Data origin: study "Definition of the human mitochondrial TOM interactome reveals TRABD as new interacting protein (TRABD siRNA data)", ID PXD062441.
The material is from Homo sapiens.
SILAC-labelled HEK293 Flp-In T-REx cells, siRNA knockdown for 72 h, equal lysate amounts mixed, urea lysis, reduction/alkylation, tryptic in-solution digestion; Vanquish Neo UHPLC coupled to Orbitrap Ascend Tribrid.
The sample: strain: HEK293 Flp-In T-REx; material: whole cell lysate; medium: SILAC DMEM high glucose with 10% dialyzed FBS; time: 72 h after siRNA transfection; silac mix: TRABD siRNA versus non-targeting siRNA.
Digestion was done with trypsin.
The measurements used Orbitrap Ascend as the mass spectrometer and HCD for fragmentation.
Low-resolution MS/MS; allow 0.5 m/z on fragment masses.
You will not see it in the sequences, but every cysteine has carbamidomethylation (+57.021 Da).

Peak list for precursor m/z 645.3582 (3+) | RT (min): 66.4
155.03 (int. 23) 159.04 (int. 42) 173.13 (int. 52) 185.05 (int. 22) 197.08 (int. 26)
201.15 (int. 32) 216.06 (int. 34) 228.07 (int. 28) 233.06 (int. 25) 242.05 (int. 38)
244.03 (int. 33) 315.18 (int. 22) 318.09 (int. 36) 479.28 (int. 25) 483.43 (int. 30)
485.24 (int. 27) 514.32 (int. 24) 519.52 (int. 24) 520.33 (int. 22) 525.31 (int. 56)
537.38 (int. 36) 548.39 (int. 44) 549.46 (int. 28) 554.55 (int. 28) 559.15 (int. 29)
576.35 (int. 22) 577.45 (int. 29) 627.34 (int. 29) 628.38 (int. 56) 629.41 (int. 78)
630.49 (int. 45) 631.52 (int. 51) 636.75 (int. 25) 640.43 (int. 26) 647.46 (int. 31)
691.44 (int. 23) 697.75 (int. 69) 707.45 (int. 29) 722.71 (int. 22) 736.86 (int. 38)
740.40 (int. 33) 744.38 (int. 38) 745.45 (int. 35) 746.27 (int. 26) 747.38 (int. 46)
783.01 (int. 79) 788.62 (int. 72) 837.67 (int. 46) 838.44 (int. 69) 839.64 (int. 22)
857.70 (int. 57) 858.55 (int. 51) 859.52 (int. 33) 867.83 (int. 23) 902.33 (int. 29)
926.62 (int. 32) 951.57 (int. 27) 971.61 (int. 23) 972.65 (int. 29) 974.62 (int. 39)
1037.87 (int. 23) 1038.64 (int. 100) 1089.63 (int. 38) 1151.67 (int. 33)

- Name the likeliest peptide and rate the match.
  GALQAVDQLSLFR[+10.0083]PLCK[+8.0142], confident

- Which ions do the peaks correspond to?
  1038.64  y8
783.01  y13++
697.75  y11++
838.44  y6
525.31  y4
747.38  y12++
242.05  b3
1151.67  y9
483.43  b10-H2O++
627.34  a7
951.57  y7
640.43  y10++
155.03  y1
691.44  y5
576.35  y9++
315.18  y2
839.64  y6 isotope